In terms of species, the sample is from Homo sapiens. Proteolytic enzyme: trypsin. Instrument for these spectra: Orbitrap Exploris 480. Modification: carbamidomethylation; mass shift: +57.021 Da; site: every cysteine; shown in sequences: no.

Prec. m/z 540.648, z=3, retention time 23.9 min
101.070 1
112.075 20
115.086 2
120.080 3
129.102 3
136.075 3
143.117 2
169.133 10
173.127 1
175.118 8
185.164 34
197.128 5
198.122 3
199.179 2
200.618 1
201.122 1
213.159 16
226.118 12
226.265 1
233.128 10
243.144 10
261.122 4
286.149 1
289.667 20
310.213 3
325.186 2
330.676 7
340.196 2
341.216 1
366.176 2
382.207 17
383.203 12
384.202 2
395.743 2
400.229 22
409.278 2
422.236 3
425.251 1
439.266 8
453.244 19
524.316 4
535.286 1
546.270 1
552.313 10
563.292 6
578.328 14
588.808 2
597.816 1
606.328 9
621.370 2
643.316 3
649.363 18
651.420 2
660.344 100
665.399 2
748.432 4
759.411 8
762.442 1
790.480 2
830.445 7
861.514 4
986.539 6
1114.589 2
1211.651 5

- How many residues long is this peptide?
  The peptide is 14 residues long.

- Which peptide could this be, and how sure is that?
  VLPVPQK(+27.99)AVPYPQR
Certainty: strong, 90%

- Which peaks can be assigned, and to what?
  101.070 imm Q | 136.075 imm Y | 169.133 int PV-CO | 175.118 y1+ | 185.164 a2+ | 197.128 int PV | 198.122 int PQ-CO | 200.618 y3++ | 213.159 b2+ | 226.118 int PQ | 233.128 int PY-CO | 261.122 int PY | 286.149 y2-NH3+ | 310.213 b3+ | 325.186 int VPQ | 330.676 y5++ | 382.207 int PQK(+27.99) | 383.203 y3-NH3+ | 395.743 b7++ | 400.229 y3+ | 409.278 b4+ | 422.236 int PVPQ | 453.244 int PQK(+27.99)A | 546.270 y4-NH3+ | 552.313 int PQK(+27.99)AV | 563.292 y4+ | 578.328 int PVPQK(+27.99) | 597.816 y10-NH3++ | 606.328 y10++ | 643.316 y5-NH3+ | 649.363 int PVPQK(+27.99)A | 660.344 y5+ | 759.411 y6+ | 790.480 b7+ | 830.445 y7+ | 861.514 b8+ | 986.539 y8+ | 1114.589 y9+ | 1211.651 y10+

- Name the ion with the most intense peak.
  The ion y5+ gives the peak at m/z 660.344; it corresponds to the last 5 residues (PYPQR), charge 1+.

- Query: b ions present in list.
  b2, b3, b4, b7 and b8.

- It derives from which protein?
  Beta-casein (CSN2, P02666, Bos taurus), residues 185 to 198.

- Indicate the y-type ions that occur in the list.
  y1, y3, y4, y5, y6, y7, y8, y9 and y10.